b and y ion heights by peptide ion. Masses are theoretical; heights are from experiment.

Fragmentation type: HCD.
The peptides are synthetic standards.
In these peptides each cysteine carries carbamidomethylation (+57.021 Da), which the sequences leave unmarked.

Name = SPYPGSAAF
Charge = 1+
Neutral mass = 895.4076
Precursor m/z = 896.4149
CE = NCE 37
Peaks
166.0863 : 22% y1
185.0921 : 100% b2
237.1234 : 33% y2
308.1605 : 4% y3
348.1554 : 44% b3
395.1925 : 3% y4
445.2082 : 8% b4
452.2140 : 3% y5
502.2296 : 11% b5
549.2667 : 99% y6
589.2617 : 5% b6
712.3301 : 6% y7
$$$$

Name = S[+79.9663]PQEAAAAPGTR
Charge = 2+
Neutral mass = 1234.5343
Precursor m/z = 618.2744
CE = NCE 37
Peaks
175.1190 : 9% y1
265.0584 : 2% b2
333.1881 : 1% y3
393.1170 : 7% b3
430.2408 : 34% y4
501.2780 : 19% y5
522.1595 : 2% b4
534.7753 : 3% y11++
572.3151 : 31% y6
643.3522 : 38% y7
714.3893 : 59% y8
843.4319 : 100% y9
971.4905 : 12% y10
$$$$

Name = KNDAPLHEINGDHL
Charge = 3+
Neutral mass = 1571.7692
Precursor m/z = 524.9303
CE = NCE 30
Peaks
132.1019 : 16% y1
243.1452 : 8% b2
269.1608 : 48% y2
358.1721 : 16% b3
384.1878 : 8% y3
388.7061 : 56% b7++
429.2092 : 20% b4
441.2092 : 16% y4
453.2274 : 88% b8++
467.7225 : 60% y8++
509.7694 : 8% b9++
526.2620 : 8% b5
555.2521 : 44% y5
572.7909 : 56% y10++
595.3016 : 4% b11++
608.3094 : 68% y11++
639.3461 : 72% b6
652.8151 : 76% b12++
665.8229 : 36% y12++
668.3362 : 56% y6
721.3445 : 16% b13++
722.8444 : 100% y13++
776.4050 : 8% b7
797.3788 : 68% y7
934.4377 : 16% y8
1144.5746 : 12% y10
$$$$

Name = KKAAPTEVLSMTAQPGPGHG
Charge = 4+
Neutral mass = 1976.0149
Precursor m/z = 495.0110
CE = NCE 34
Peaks
129.1022 : 28% b2++
200.1394 : 1% b4++
212.6006 : 2% y5++
213.0982 : 21% y2
248.6657 : 2% b5++
257.1972 : 2% b2
261.1270 : 36% y6++
270.1197 : 5% y3
328.2343 : 1% b3
363.7109 : 4% b7++
367.1725 : 31% y4
399.2714 : 6% b4
413.2451 : 9% b8++
424.1939 : 30% y5
469.7871 : 8% b9++
513.3031 : 21% b10++
521.2466 : 100% y6
578.8234 : 5% b11++
597.3719 : 1% b6
629.3472 : 10% b12++
649.3052 : 2% y7
664.8658 : 3% b13++
720.3423 : 1% y8
726.4145 : 7% b7
821.3900 : 2% y9
825.4828 : 6% b8
938.5670 : 4% b9
1025.5990 : 3% b10
$$$$

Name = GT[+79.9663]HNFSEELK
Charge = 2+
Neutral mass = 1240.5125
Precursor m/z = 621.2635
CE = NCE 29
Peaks
147.1128 : 70% y1
260.1969 : 62% y2
389.2395 : 15% y3
502.2458 : 75% y8++
518.2820 : 10% y4
605.3141 : 30% y5
752.3825 : 49% y6
866.4254 : 100% y7
$$$$

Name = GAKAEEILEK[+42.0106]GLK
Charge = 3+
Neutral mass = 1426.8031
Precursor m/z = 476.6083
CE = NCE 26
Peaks
129.0659 : 2% b2
147.1128 : 9% y1
244.1656 : 1% y4++
257.1608 : 2% b3
260.1969 : 3% y2
293.6452 : 5% b6++
308.6869 : 3% y5++
317.2183 : 17% y3
328.1979 : 3% b4
350.1872 : 2% b7++
365.2289 : 31% y6++
421.7709 : 4% y7++
457.2405 : 11% b5
487.3239 : 32% y4
586.2831 : 89% b6
616.3665 : 97% y5
650.3796 : 3% y11++
699.3672 : 73% b7
729.4505 : 100% y6
812.4512 : 6% b8
842.5346 : 6% y7
941.4938 : 2% b9
1168.6208 : 2% b11
$$$$

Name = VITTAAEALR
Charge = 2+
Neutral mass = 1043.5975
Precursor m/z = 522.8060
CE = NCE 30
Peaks
175.1190 : 5% y1
213.1598 : 36% b2
288.2030 : 2% y2
314.2074 : 6% b3
359.2401 : 6% y3
366.2060 : 1% y7++
416.7298 : 2% y8++
488.2827 : 8% y4
559.3198 : 23% y5
630.3569 : 27% y6
731.4046 : 27% y7
832.4523 : 100% y8
945.5364 : 3% y9
$$$$

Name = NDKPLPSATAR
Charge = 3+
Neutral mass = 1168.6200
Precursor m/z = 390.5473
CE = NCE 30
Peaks
175.1190 : 30% y1
246.1561 : 12% y2
301.6665 : 24% y6++
347.2037 : 28% y3
358.1721 : 4% b3
412.2191 : 5% b8++
418.2408 : 45% y4
455.2249 : 12% b4
505.2729 : 100% y5
568.3090 : 32% b5
602.3256 : 49% y6
812.4625 : 11% y8
$$$$

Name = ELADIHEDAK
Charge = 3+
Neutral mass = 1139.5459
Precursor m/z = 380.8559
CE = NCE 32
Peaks
147.1128 : 32% y1
218.1499 : 100% y2
243.1339 : 2% b2
300.1428 : 34% y5++
333.1768 : 13% y3
356.6848 : 28% y6++
414.1983 : 17% y7++
449.7169 : 24% y8++
462.2195 : 26% y4
599.2784 : 51% y5
712.3624 : 9% y6
827.3893 : 5% y7
898.4265 : 1% y8
$$$$